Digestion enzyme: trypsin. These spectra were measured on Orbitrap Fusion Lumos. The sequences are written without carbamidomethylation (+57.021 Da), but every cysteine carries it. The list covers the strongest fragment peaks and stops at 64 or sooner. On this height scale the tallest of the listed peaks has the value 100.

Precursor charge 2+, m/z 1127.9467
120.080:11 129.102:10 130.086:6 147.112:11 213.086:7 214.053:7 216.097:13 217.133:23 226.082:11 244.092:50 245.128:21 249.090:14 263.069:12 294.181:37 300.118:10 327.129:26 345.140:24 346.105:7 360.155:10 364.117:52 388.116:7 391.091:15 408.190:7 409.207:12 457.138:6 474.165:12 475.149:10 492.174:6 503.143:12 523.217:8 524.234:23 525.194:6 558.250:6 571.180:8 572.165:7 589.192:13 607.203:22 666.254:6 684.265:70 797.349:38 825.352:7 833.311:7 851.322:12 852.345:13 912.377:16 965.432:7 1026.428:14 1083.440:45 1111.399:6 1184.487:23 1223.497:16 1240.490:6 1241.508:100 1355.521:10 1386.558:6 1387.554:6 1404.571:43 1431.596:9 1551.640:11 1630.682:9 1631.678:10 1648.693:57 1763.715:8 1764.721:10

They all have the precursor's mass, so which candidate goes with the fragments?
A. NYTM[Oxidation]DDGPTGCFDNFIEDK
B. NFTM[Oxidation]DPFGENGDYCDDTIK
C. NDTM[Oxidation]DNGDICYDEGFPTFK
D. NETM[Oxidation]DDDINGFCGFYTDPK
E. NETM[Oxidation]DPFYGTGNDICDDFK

E. A count of matched b and y ions gives 1 for A, 3 for B, 2 for C, 7 for D and 19 for E.

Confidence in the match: confident, 99%
Identified fragments: 120.080: imm F, 129.102: y1-H2O, 130.086: y1-NH3, 147.112: y1, 213.086: internal DP, 216.097: a2, 217.133: internal PF-CO, 226.082: b2-H2O, 244.092: b2, 245.128: internal PF, 249.090: internal TM[Oxidation], 263.069: internal M[Oxidation]D, 294.181: y2, 327.129: b3-H2O, 345.140: b3, 346.105: internal TM[Oxidation]D-H2O, 360.155: internal DPF, 364.117: internal TM[Oxidation]D, 391.091: internal CDD, 408.190: internal PFY, 409.207: y3, 474.165: b4-H2O, 475.149: b4-NH3, 492.174: b4, 523.217: internal DPFY, 524.234: y4, 589.192: b5-H2O, 607.203: b5, 666.254: y5-H2O, 684.265: y5, 797.349: y6, 833.311: b7-H2O, 851.322: b7, 912.377: y7, 1083.440: y9, 1184.487: y10, 1223.497: y11-H2O, 1241.508: y11, 1386.558: y12-H2O, 1387.554: y12-NH3, 1404.571: y12, 1551.640: y13, 1630.682: y14-H2O, 1631.678: y14-NH3, 1648.693: y14, 1763.715: y15, 1764.721: y15 isotope